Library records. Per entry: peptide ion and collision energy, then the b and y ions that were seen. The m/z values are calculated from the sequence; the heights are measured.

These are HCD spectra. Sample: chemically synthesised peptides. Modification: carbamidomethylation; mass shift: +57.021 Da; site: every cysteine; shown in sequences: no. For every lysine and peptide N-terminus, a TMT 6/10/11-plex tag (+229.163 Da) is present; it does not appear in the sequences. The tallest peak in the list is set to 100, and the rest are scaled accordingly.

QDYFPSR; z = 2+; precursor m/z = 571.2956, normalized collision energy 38
```
175.119:79.0 = y1
262.151:3.0 = y2
358.229:25.0 = b1
359.204:24.0 = y3
473.256:100.0 = b2
506.272:9.0 = y4
636.319:50.0 = b3
669.336:60.0 = y5
783.387:38.0 = b4
880.440:2.0 = b5
967.472:8.0 = b6
```

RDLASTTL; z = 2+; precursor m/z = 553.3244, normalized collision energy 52
```
132.102:100.0 = y1
233.150:60.9 = y2
343.213:39.1 = b4++
386.271:47.8 = b1
386.729:30.4 = b5++
501.298:78.3 = b2
614.382:30.4 = b3
685.419:17.4 = b4
772.451:8.7 = b5
```

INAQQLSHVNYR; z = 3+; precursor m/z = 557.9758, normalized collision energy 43
```
175.119:31.0 = y1
338.182:17.0 = y2
343.254:38.0 = b1
344.680:13.0 = y5++
388.196:3.0 = y6++
452.225:27.0 = y3
457.297:100.0 = b2
528.334:60.0 = b3
551.294:47.0 = y4
656.393:54.0 = b4
688.353:24.0 = y5
775.385:42.0 = y6
784.451:23.0 = b5
888.469:17.0 = y7
897.536:5.0 = b6
1016.527:6.0 = y8
```

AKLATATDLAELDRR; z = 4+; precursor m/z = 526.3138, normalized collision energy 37
```
166.114:81.0 = y2++
175.119:14.0 = y1
280.169:12.0 = y4++
301.207:2.0 = b1
329.736:5.0 = b2++
331.220:10.0 = y2
344.690:3.0 = y5++
380.209:5.0 = y6++
386.278:5.0 = b3++
421.797:11.0 = b4++
436.751:47.0 = y7++
446.247:2.0 = y3
472.321:12.0 = b5++
494.265:1.0 = y8++
507.839:13.0 = b6++
544.788:1.0 = y9++
558.363:7.0 = b7++
559.331:2.0 = y4
601.349:3.0 = y14+++
615.877:100.0 = b8++
630.831:3.0 = y11++
643.379:7.0 = b14+++
666.349:2.0 = y12++
672.419:13.0 = b9++
688.374:2.0 = y5
707.937:10.0 = b10++
722.891:2.0 = y13++
759.411:2.0 = y6
772.458:8.0 = b11++
886.514:10.0 = b13++
```

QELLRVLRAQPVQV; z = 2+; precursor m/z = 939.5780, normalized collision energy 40
```
246.145:31.8 = y2
358.229:44.3 = b1
442.266:23.9 = y4
487.271:64.8 = b2
600.355:43.2 = b3
619.401:20.5 = b8++
654.919:23.9 = b9++
696.446:100.0 = y12++
713.440:19.3 = b4
718.949:11.4 = b10++
767.475:12.5 = b11++
797.463:8.0 = y7
817.009:19.3 = b12++
869.541:14.8 = b5
881.038:10.2 = b13++
910.547:20.5 = y8
1009.615:12.5 = y9
1391.885:30.7 = y12
```